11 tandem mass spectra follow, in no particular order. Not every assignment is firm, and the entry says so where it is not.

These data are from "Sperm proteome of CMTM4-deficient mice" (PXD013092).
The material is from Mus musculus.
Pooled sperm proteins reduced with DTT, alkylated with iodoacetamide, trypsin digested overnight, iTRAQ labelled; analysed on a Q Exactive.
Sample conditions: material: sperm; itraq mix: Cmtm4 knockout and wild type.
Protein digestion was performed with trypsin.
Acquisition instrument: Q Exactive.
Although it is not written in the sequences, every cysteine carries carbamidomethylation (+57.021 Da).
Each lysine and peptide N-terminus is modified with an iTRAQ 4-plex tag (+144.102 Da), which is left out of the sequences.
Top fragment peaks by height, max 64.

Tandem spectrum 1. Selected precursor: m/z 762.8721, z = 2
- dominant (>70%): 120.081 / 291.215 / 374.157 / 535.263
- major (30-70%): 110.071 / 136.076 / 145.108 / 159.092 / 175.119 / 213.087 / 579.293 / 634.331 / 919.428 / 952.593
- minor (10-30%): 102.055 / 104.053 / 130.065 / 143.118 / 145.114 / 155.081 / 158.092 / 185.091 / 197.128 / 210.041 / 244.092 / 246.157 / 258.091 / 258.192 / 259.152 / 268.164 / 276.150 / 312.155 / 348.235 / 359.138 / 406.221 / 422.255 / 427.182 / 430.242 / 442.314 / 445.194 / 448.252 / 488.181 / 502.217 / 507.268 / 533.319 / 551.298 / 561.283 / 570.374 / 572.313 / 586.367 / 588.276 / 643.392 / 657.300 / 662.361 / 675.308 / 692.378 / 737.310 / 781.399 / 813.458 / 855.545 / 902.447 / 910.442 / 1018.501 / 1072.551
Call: none found

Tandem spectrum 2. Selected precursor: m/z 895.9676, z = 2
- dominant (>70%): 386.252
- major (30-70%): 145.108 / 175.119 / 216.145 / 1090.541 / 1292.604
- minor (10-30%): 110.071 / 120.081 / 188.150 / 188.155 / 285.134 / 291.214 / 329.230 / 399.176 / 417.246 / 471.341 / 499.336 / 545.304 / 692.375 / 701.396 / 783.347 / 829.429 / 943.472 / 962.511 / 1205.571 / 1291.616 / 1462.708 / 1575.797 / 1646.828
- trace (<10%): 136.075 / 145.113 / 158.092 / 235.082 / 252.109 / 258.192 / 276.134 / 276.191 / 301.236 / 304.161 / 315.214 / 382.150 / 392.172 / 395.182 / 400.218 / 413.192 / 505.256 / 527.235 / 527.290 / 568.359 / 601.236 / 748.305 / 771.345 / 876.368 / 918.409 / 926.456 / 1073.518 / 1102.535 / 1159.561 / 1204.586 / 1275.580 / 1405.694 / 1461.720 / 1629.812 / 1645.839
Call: not identified

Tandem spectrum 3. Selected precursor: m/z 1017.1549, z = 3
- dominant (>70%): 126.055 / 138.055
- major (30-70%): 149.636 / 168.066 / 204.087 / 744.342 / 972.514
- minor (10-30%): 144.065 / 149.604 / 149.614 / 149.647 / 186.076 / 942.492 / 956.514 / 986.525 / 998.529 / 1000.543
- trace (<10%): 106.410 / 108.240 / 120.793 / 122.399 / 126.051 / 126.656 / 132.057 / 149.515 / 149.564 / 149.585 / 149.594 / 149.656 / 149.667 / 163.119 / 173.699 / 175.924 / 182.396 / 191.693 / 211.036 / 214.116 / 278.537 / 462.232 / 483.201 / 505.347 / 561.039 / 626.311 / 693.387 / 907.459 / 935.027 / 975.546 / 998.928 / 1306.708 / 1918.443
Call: no confident match

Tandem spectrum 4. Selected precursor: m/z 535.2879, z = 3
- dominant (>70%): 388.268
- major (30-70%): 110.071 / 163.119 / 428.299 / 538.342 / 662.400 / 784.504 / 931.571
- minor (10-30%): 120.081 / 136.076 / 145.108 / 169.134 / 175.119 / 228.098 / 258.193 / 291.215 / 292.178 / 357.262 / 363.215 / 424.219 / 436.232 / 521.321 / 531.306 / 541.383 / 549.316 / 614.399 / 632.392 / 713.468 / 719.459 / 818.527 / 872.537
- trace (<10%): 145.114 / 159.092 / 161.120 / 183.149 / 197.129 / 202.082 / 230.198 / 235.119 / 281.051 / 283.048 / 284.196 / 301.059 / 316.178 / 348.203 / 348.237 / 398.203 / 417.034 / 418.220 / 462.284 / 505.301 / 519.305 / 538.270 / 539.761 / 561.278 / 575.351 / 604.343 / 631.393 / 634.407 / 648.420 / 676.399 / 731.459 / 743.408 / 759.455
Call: no peptide assigned

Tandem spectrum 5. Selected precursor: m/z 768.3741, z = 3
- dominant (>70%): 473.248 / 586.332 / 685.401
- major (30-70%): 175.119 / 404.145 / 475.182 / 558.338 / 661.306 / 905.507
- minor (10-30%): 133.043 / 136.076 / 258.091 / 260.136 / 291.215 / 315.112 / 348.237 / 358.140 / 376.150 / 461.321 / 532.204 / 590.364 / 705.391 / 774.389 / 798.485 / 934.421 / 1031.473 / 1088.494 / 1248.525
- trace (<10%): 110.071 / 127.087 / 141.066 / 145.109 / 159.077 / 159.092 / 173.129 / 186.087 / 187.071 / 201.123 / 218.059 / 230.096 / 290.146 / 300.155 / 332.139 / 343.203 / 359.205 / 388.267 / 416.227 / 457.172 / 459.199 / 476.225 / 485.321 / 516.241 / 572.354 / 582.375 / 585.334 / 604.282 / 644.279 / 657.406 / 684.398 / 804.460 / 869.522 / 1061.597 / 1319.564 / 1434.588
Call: none found

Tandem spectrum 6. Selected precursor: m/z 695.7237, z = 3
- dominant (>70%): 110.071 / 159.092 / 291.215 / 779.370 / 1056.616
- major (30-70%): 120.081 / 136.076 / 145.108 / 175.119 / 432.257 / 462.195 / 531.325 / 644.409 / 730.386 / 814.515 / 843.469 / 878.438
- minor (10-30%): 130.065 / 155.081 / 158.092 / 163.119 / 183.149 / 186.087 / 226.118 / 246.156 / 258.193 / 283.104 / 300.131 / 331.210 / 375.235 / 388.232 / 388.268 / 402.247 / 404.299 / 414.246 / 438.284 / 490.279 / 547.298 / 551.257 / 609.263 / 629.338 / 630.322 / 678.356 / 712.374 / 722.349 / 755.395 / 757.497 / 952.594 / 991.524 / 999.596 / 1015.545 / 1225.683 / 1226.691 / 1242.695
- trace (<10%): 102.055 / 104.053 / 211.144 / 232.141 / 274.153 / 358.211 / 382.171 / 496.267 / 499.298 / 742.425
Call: unknown

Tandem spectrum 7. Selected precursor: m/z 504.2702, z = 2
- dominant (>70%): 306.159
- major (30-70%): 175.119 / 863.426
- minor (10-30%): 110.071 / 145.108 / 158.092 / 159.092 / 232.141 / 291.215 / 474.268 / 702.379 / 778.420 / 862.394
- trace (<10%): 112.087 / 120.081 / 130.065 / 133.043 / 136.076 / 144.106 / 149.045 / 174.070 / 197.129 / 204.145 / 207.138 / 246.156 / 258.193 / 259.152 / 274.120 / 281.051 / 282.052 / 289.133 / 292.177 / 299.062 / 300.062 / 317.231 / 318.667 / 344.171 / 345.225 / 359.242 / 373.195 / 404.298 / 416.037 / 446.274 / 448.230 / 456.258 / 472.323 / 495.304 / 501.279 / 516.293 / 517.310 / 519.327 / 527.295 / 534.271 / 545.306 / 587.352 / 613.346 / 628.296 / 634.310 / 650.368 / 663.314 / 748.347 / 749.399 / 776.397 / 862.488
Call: SIELDMR
Posterior probability: 85%
Not ruled out: n/a
PTMs: only the fixed ones | Calculated mass: 1006.5239 Da | Bond coverage: 6 of 6 | Order taken from the database: none
Ion assignments: 175.119: y1 +R; 306.159: y2 +M; 534.271: y4 +LD; 663.314: y5 +E; 776.397: y6 +I; 232.141: b1 +S; 345.225: b2 +I; 474.268: b3 +E; 587.352: b4 +L; 702.379: b5 +D; 158.092: y1-NH3; 289.133: y2-NH3; 456.258: b3-H2O; 204.145: a1; 317.231: a2; 446.274: a3; 112.087: imm(R-NH3); 145.108: cleaved tag

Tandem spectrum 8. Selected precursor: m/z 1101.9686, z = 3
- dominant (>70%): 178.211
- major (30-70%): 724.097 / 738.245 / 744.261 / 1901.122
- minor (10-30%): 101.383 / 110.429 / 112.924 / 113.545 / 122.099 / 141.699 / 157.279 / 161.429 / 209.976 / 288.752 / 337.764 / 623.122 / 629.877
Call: no reliable match

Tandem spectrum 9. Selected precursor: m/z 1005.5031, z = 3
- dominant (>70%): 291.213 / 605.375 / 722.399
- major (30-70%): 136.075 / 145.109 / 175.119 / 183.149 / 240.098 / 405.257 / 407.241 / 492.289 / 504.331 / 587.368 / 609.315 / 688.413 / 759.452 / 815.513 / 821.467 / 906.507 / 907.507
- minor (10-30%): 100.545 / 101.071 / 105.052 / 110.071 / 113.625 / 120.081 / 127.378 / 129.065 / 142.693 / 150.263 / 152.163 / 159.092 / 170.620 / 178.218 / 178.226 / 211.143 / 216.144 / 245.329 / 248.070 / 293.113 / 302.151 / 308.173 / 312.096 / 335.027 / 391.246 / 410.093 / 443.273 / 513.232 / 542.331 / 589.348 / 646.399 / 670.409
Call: unidentified

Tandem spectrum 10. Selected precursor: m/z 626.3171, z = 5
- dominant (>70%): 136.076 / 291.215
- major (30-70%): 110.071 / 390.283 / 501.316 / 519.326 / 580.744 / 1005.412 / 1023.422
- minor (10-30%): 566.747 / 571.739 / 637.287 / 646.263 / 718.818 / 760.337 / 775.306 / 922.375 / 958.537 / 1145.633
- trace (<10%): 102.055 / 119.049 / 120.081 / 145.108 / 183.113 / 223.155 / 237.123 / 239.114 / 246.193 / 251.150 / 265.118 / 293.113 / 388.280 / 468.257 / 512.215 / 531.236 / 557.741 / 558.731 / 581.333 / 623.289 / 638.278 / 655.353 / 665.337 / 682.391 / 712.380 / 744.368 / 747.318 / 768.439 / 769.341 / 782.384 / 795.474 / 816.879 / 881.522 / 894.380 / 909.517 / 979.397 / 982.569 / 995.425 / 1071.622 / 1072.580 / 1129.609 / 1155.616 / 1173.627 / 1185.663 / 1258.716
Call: no peptide assigned

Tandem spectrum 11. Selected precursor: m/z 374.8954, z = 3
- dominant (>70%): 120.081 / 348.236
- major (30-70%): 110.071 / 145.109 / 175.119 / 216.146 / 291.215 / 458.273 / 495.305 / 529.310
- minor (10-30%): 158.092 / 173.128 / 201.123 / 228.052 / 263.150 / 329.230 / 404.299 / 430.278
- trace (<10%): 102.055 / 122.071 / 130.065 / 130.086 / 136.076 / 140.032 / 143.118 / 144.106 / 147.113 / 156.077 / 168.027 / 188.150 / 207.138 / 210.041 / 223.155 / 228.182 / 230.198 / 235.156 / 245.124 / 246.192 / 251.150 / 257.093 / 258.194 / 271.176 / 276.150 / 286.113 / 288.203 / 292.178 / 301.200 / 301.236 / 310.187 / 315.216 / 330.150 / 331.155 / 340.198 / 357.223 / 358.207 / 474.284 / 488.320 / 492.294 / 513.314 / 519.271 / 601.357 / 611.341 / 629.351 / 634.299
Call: ALEAVFGK
Posterior probability: 90%
Not ruled out: n/a
PTMs: only the fixed ones | Calculated mass: 1121.6688 Da | Bond coverage: 7 of 7 | Order taken from the database: none
Ion assignments: 291.215: y1 +K; 348.236: y2 +G; 495.305: y3 +F; 216.146: b1 +A; 329.230: b2 +L; 458.273: b3 +E; 529.310: b4 +A; 188.150: a1; 301.236: a2; 430.278: a3; 102.055: imm(E); 120.081: imm(F); 145.109: cleaved tag